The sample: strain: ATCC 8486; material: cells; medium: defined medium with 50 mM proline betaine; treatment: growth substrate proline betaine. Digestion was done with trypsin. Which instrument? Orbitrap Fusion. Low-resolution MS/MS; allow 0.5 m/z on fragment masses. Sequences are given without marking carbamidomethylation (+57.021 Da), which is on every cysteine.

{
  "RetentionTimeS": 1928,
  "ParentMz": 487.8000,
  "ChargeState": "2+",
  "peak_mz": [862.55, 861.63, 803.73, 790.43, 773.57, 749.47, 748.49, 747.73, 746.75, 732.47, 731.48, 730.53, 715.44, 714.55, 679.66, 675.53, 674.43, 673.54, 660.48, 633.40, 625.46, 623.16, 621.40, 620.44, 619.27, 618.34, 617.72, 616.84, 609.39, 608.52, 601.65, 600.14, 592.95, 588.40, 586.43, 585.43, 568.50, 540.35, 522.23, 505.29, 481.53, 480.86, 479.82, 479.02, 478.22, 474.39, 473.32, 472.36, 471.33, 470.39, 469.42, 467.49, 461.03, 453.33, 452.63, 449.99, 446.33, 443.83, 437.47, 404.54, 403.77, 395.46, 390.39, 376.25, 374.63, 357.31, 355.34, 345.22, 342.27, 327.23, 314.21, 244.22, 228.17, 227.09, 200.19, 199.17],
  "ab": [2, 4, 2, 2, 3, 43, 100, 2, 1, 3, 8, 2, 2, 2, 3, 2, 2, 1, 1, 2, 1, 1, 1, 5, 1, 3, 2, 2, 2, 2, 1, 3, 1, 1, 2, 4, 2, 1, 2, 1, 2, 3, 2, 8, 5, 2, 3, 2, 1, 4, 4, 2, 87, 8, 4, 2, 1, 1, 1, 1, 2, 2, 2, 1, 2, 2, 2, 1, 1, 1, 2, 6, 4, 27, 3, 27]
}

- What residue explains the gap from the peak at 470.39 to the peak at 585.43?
  The interval measures 115.04 and matches aspartate (D), residue mass 115.03.

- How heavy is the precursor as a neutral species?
  973.585 Da, calculated as (m/z − 1.00728) × 2.

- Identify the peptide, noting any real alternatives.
  LLYDLLPK
How sure: 99%

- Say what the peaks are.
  {"199.17": "a(2)", "227.09": "b(2) or y(2)-NH3", "244.22": "y(2)", "453.33": "y(4)-NH3", "470.39": "y(4)", "471.33": "y(4) isotope", "585.43": "y(5)", "618.34": "b(5)", "748.49": "y(6)", "749.47": "y(6) isotope", "861.63": "y(7)", "862.55": "y(7) isotope"}